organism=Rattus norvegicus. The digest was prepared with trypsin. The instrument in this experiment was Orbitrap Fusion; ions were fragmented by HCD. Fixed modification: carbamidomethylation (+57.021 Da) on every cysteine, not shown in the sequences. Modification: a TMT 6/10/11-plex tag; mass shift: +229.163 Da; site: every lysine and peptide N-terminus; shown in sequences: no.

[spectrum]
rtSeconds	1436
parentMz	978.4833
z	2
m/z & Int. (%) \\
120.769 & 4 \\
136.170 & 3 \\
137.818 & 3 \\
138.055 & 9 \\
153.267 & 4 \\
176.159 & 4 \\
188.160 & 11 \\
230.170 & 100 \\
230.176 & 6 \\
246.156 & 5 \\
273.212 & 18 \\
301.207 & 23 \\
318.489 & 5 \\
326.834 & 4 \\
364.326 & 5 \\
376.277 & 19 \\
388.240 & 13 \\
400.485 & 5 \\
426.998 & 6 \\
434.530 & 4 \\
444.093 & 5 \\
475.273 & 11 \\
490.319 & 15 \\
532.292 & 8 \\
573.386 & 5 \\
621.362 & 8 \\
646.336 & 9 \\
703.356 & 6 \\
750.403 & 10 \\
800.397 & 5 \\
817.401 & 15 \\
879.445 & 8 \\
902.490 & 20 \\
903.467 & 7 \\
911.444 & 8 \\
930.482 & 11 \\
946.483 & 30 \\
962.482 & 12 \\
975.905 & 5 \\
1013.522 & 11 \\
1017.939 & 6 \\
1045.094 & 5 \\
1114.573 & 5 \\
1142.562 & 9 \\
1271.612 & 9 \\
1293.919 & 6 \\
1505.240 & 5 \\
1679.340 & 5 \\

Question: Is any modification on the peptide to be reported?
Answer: Yes, modified as follows: oxidation on M11.

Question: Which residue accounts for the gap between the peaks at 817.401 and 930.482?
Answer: Delta = 113.081; match: leucine or isoleucine (L/I) (residue mass 113.084).

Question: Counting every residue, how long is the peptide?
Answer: Its length is 16 residues.

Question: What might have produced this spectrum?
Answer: {"ASSGGGGGGLM(ox)EEMNK": "99%"}

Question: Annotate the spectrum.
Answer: {"230.170": "tag ion", "273.212": "a1+", "301.207": "b1+", "376.277": "y1+", "388.240": "b2+", "475.273": "b3+", "490.319": "y2+", "532.292": "b4+", "621.362": "y3+", "646.336": "b6+", "703.356": "b7+", "750.403": "y4+", "817.401": "b9+", "879.445": "y5+", "902.490": "a10+", "930.482": "b10+", "946.483": "p-CH4SO++", "962.482": "y6-CH4SO+", "1013.522": "b11-CH4SO+", "1142.562": "b12-CH4SO+", "1271.612": "b13-CH4SO+"}

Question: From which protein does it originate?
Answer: Ena/VASP-like protein (Evl, O08719), residues 262 to 277; the same sequence is also encoded elsewhere (other genes: 1).

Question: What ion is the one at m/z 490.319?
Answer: Ion y2+ is the peak at m/z 490.319: the last 2 residues (NK), charge 1+.

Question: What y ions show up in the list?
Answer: y1, y2, y3, y4 and y5.

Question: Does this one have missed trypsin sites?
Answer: No missed sites.